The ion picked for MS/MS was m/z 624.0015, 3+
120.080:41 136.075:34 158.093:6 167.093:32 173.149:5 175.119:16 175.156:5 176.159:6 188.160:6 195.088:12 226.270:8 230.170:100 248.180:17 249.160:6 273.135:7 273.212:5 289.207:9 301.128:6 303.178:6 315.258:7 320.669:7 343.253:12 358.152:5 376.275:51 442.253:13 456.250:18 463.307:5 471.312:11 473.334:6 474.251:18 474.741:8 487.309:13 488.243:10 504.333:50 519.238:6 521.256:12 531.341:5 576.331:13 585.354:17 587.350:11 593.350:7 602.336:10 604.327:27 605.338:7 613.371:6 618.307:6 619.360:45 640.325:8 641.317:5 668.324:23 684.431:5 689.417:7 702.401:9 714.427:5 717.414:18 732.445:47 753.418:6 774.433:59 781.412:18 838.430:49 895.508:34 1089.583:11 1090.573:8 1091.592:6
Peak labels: y(1)+ at 376.28, y(2)+ at 504.33, y(3)+ at 619.36, y(4)+ at 732.45, y(5)+ at 895.51, y(7)+ at 1089.58, b(3)+ at 521.26, b(4)+ at 668.32, b(5)+ at 781.41, b(6)+ at 838.43, b(7)++ at 488.24, y(2)-NH3+ at 487.31, y(3)-NH3+ at 602.34, y(4)-H2O+ at 714.43, b(4)-CH4SO+ at 604.33, b(5)-CH4SO+ at 717.41, b(6)-CH4SO+ at 774.43, a(1)+ at 289.21, a(5)+ at 753.42, int GH-CO at 167.09, int GH at 195.09, int HY-CO at 273.14, int HY at 301.13, int GHY at 358.15, imm F at 120.08, imm Y at 136.08, whole tag at 230.17
Call: [TMT6plex]-SM[Oxidation]GFIGHYLDQK[TMT6plex] (prob. 0.99)
Mods: a TMT 6/10/11-plex tag on the N-terminus, oxidation on M2 and a TMT 6/10/11-plex tag on K12; Elemental formula: C79[13C]8H134N18[15N]2O23S; Intensity explained: 70%; Bond coverage: 9 of 11; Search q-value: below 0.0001; Protein match: ATP-citrate synthase (ACLY, P53396); Protein positions: 1066-1077; Species: Homo sapiens; Precursor neutral mass: 1868.983 Da; Order taken from the database: S1-G3

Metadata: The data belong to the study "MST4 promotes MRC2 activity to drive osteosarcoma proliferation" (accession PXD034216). The sample comes from Homo sapiens. Recorded for this sample: strain: SaOS-2; material: osteosarcoma cells; tmt mix: MST4 overexpression and empty vector control, three replicates each. Proteolysis was carried out with trypsin. Setup: Orbitrap Fusion, HCD.